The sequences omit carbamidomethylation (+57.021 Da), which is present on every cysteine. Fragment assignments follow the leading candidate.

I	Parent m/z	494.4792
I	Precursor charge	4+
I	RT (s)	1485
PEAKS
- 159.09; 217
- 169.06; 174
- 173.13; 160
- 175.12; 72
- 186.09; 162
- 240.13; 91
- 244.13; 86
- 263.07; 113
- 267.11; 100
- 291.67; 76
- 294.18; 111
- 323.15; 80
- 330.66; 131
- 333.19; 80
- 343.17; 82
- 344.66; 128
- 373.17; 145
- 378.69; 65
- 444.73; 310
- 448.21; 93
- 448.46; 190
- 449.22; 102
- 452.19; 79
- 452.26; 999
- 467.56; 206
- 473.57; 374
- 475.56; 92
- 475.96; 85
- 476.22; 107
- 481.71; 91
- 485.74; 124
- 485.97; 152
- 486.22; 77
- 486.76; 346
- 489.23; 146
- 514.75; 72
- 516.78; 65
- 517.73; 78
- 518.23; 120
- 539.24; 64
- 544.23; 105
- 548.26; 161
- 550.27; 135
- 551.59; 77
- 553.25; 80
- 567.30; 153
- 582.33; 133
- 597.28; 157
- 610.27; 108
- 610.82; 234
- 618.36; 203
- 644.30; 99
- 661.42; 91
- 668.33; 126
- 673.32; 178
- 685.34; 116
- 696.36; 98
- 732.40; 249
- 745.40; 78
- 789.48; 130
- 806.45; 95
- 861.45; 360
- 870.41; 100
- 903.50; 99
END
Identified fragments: 159.09: imm W, 448.46: y16++++ isotope, 169.06: b2-NH3+, 186.09: b2+, 597.28: y16+++, 373.17: b7++, 550.27: y10++, 344.66: b6++, 685.34: y5+, 610.27: b12++, 544.23: b11-H2O++, 870.41: y7+, 644.30: y12++, 448.21: y16++++, 475.56: y13+++, 343.17: y5++, 333.19: y2+, 553.25: b11++, 323.15: b3+, 452.19: b4+, 517.73: b10++, 551.59: y15+++, 514.75: y9++, 378.69: y6++
Suggested sequence: GQHEVHGMASANAHNTWK, 99%
Elemental formula: C83H123N29O26S
Bonds covered: 13 of 17
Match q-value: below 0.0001
Measured neutral mass: 1973.888 Da

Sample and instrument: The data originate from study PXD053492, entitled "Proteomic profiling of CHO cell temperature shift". Origin (species): Cricetulus griseus. Sample conditions: strain: CHO-K1 (monoclonal antibody producing); material: cells; medium: SFM-II; treatment: 37 °C (no shift). The protease here was trypsin. The spectra come from Orbitrap Eclipse, and fragmentation was by HCD.